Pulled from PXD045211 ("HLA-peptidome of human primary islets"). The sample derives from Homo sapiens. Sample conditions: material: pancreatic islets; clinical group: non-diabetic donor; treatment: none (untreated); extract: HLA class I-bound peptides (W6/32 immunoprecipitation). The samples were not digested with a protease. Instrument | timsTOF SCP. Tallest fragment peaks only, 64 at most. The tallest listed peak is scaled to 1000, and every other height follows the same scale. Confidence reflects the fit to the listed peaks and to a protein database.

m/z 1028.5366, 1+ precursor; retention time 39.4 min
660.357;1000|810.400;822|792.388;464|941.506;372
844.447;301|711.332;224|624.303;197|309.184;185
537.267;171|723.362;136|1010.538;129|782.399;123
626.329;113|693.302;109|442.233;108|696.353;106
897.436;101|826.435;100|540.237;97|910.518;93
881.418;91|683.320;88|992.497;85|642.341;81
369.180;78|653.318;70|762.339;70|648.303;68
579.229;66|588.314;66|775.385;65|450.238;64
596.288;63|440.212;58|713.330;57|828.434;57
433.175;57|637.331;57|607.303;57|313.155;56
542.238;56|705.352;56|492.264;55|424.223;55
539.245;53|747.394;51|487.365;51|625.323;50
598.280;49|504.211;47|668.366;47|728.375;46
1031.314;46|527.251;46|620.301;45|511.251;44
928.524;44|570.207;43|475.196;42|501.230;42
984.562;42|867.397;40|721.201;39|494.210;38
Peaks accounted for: y5 at 492.26, y7 +PA at 660.36, y8 +S at 747.39, y9 +P at 844.45, y10 +P at 941.51, b4 at 369.18, b6 +PA at 537.27, b7 +S at 624.30, b8 +S at 711.33, b9 +V at 810.40, b10 +S at 897.44, y7-H2O at 642.34, y9-H2O at 826.44, b9-H2O at 792.39, a9 at 782.40, p-H2O at 1010.54, PSPAS internal at 440.21, PASSV internal at 442.23, PPSPA internal at 450.24, PSPASS internal at 527.25
Interpretation: SPPSPASSVSL
Match probability: 99%
Modified residues: none | Precursor error: +10.4 ppm | Explained intensity: 61% | Protein: Sickle tail protein homolog (KIAA1217, Q5T5P2) | Species: Homo sapiens | Measured neutral mass: 1027.529 Da | Stretches of unproven order: P5-A6